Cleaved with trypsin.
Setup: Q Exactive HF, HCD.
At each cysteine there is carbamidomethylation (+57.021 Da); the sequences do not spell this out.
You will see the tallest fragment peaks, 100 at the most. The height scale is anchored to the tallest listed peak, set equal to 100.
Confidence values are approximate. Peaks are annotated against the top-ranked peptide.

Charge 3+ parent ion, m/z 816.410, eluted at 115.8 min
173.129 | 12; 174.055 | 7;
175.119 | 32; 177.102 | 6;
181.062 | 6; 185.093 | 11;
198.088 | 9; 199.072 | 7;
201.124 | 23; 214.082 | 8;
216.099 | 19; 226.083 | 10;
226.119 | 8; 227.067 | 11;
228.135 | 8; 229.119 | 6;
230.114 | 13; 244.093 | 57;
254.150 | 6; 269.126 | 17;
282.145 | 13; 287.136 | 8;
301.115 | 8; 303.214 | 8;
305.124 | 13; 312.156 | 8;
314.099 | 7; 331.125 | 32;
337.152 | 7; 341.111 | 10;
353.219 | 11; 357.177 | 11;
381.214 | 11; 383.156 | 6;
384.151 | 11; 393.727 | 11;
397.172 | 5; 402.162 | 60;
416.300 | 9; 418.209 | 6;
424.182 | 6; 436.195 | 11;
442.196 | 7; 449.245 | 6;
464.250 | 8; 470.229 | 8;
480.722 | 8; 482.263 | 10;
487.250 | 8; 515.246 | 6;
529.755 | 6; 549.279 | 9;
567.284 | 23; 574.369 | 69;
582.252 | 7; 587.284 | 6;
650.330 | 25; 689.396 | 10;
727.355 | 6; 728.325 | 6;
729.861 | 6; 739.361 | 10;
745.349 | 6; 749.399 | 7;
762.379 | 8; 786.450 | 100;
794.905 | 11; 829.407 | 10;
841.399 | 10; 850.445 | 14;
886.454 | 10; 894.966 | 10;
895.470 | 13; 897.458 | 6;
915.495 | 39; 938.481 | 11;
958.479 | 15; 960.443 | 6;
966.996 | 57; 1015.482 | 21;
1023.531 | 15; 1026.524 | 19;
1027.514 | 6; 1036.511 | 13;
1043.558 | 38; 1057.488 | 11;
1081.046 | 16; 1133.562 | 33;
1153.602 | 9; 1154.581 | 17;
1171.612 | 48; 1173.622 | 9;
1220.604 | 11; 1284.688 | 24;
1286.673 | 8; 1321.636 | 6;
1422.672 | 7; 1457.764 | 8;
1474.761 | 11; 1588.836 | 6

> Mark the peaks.
y(1) +R (175.119) | y(2) +K (303.214) | y(3) +I (416.300) | y(5) +GT (574.369) | y(6) +D (689.396) | y(7) +P (786.450) | y(7)++ (393.727) | y(8) +E (915.495) | y(9) +Q (1043.558) | y(10) +Q (1171.612) | y(11) +L (1284.688) | y(12) +W[Trp->Kynurenin] (1474.761) | y(13) +N (1588.836) | y(13)++ (794.905) | y(15)++ +SL (894.966) | y(16)++ +S (938.481) | y(17)++ +G (966.996) | y(18)++ +I (1023.531) | y(19)++ +D (1081.046) | b(3) +ASQ (287.136) | b(4) +D (402.162) | b(5) +I (515.246) | y(8)-H2O++ (449.245) | y(9)-NH3 (1026.524) | y(10)-H2O (1153.602) | y(10)-NH3 (1154.581) | y(12)-NH3 (1457.764) | y(15)-NH3++ (886.454) | y(17)-NH3++ (958.479) | b(3)-H2O (269.126) | b(4)-H2O (384.151) | b(8)-H2O (728.325) | b(9)-H2O (841.399) | a(5) (487.250) | internal SL-CO (173.129) | internal SQ-H2O (198.088) | internal SL (201.124) | internal SQ (216.099) | internal LN (228.135) | internal DI (229.119) | internal QD (244.093) | internal NW[Trp->Kynurenin] (305.124) | internal SQD (331.125) | internal QDI (357.177) | internal LNW[Trp->Kynurenin] (418.209) | y(15)++ 13C (895.470)

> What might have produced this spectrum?
ASQDIGSSLNW[Trp->Kynurenin]LQQEPDGTIKR (highly likely, 90%)

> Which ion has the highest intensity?
m/z 786.450 = y(7); the last 7 residues (PDGTIKR), charge 1+.

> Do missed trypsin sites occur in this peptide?
The peptide has 1, after K21.

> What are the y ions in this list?
y1, y2, y3, y5, y6, y7, y8, y9, y10, y11, y12, y13, y15, y16, y17, y18 and y19.